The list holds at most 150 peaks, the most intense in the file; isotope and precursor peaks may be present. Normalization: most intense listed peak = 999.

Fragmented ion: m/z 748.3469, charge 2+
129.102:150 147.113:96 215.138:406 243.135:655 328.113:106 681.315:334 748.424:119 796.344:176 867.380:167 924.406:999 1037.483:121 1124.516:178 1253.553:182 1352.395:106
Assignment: IEESLGAN(+0.98)GSFAGDK - firm
PTMs: deamidation on N8
Elemental formula: C63H98N16O26
Precursor error: -3.1 ppm
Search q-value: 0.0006
Organism: Plasmodium berghei
Observed mass: 1494.679 Da
Order not shown by the fragments: I1-E2, G9-D14
Matched peaks: 129.102 = y(1)-H2O | 147.113 = y(1) | 215.138 = a(2) | 243.135 = b(2) | 681.315 = y(7) | 796.344 = y(8) | 867.380 = y(9) | 924.406 = y(10) | 1037.483 = y(11) | 1124.516 = y(12) | 1253.553 = y(13)

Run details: For digestion, trypsin was used. What were the spectra measured on? Q Exactive Plus.